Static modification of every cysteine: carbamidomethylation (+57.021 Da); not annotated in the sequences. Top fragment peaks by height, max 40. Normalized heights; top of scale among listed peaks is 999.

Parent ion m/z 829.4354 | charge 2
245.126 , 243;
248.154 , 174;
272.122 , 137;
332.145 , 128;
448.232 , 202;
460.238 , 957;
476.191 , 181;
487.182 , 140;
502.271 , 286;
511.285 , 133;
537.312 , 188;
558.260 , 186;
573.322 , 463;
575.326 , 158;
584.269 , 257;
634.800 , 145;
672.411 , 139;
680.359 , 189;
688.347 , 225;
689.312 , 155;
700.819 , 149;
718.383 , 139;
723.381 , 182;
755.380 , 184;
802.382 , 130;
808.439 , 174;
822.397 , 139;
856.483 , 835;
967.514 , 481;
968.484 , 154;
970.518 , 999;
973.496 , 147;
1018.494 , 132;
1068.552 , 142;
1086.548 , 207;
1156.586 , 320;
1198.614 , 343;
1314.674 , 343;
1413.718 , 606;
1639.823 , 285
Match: MIVSAWNPSVLPDTK (prob. 0.50); or MLVSAWNPSVLPDTK (prob. 0.50)
The sequence fits with Ile and with Leu.
Ions assigned for the leading candidate:
460.238  y4
502.271  b5
573.322  y5
688.347  b6
802.382  b7
856.483  y8
968.484  b9-H2O
970.518  y9
1156.586  y10
1198.614  b11
1314.674  y12
1413.718  y13

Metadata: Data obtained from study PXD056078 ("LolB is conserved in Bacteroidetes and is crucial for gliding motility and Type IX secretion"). Derived from Flavobacterium johnsoniae. The digest was prepared with trypsin. For these measurements the instrument was timsTOF Pro.